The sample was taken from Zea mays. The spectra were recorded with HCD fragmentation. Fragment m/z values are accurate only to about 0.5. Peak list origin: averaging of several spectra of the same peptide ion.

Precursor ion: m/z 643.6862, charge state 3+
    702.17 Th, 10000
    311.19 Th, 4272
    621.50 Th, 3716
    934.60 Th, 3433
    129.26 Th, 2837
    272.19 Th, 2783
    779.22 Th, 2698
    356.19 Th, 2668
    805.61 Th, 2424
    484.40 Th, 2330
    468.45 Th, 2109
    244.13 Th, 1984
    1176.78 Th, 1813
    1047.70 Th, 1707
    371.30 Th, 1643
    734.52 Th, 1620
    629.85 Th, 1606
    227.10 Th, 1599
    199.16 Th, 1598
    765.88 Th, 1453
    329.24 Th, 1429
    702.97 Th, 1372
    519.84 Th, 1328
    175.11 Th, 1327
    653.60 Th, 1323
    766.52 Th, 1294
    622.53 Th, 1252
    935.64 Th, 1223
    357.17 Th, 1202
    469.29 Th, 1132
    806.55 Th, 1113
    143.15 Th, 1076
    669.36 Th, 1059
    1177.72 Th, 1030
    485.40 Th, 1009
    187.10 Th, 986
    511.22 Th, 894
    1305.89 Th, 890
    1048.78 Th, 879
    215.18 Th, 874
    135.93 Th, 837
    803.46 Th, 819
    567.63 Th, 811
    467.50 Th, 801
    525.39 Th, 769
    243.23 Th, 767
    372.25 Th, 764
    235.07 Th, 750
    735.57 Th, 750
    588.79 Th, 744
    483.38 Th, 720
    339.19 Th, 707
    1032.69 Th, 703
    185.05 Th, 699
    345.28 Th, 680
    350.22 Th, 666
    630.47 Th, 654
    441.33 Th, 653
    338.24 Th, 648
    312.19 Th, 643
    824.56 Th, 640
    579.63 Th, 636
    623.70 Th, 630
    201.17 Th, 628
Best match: ADGIK[+42.0106]PEEIEALHLVPR (98%)
Chemical formula: C86H141N23O27
Intensity explained: 56%
Order not shown by the fragments: A1-D2, I4-K5
Annotation:
    702.17 Th, 10000 y12(2+)
    311.19 Th, 4272 y5(2+)
    621.50 Th, 3716 y5
    934.60 Th, 3433 y8
    129.26 Th, 2837 unknown
    272.19 Th, 2783 y2
    779.22 Th, 2698 unknown
    356.19 Th, 2668 unknown
    805.61 Th, 2424 y7
    484.40 Th, 2330 y4
    468.45 Th, 2109 unknown
    244.13 Th, 1984 b3
    1176.78 Th, 1813 y10
    1047.70 Th, 1707 y9
    371.30 Th, 1643 y3
    734.52 Th, 1620 y6
    629.85 Th, 1606 unknown
    227.10 Th, 1599 unknown
    199.16 Th, 1598 unknown
    765.88 Th, 1453 unknown
    329.24 Th, 1429 a4
    702.97 Th, 1372 unknown
    519.84 Th, 1328 unknown
    175.11 Th, 1327 y1
    653.60 Th, 1323 y11(2+)
    766.52 Th, 1294 unknown
    622.53 Th, 1252 y5 iso1
    935.64 Th, 1223 y8 iso1
    357.17 Th, 1202 unknown
    469.29 Th, 1132 unknown
    806.55 Th, 1113 y7 iso1
    143.15 Th, 1076 unknown
    669.36 Th, 1059 unknown
    1177.72 Th, 1030 y10 iso1
    485.40 Th, 1009 y4 iso1
    187.10 Th, 986 b2
    511.22 Th, 894 unknown
    1305.89 Th, 890 y11
    1048.78 Th, 879 y9 iso1
    215.18 Th, 874 unknown
    135.93 Th, 837 unknown
    803.46 Th, 819 unknown
    567.63 Th, 811 unknown
    467.50 Th, 801 unknown
    525.39 Th, 769 unknown
    243.23 Th, 767 unknown
    372.25 Th, 764 unknown
    235.07 Th, 750 unknown
    735.57 Th, 750 y6 iso1
    588.79 Th, 744 y10(2+)
    483.38 Th, 720 unknown
    339.19 Th, 707 b4-H2O
    1032.69 Th, 703 unknown
    185.05 Th, 699 unknown
    345.28 Th, 680 unknown
    350.22 Th, 666 y9(3+)
    630.47 Th, 654 unknown
    441.33 Th, 653 unknown
    338.24 Th, 648 unknown
    312.19 Th, 643 unknown
    824.56 Th, 640 unknown
    579.63 Th, 636 unknown
    623.70 Th, 630 unknown
    201.17 Th, 628 unknown